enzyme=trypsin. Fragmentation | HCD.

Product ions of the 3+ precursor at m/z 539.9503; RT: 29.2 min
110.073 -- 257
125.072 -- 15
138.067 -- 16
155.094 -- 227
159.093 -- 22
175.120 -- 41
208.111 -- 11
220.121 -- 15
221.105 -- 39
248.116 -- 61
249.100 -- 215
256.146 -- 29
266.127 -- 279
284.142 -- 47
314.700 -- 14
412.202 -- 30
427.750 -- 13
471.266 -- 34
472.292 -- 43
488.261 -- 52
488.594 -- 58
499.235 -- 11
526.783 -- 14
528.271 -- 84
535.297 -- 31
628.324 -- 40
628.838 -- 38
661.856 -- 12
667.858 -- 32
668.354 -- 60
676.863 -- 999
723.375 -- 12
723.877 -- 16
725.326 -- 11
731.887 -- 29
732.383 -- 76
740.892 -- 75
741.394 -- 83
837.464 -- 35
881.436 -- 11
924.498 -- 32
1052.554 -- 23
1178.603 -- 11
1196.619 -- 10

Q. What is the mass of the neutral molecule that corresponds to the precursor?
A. The calculation (m/z − 1.00728) × 3 returns 1616.829 Da.

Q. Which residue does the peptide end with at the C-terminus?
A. Arginine, R.

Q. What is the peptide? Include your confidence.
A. HQPWQSPERPLSR (99%)

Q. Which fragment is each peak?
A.
- y1 +R, 175.120
- y4 +PLS, 472.292
- y5(2+) +R, 314.700
- y7(2+) +PE, 427.750
- y8(2+) +S, 471.266
- y9(2+) +Q, 535.297
- y11(2+) +PW, 676.863
- y12(2+) +Q, 740.892
- b2 +HQ, 266.127
- y7-NH3, 837.464
- y8-NH3, 924.498
- y9-NH3, 1052.554
- y9-NH3(2+), 526.783
- y11-H2O(2+), 667.858
- y11-NH3(2+), 668.354
- y12-H2O(2+), 731.887
- y12-NH3(2+), 732.383
- b2-H2O, 248.116
- b2-NH3, 249.100
- internal PW-CO, 256.146
- internal PW, 284.142
- internal QPW, 412.202
- internal PWQS, 499.235
- imm. H, 110.073
- imm. W, 159.093
- y12(2+) M+1, 741.394

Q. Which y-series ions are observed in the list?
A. y1, y4, y5, y7, y8, y9, y11 and y12.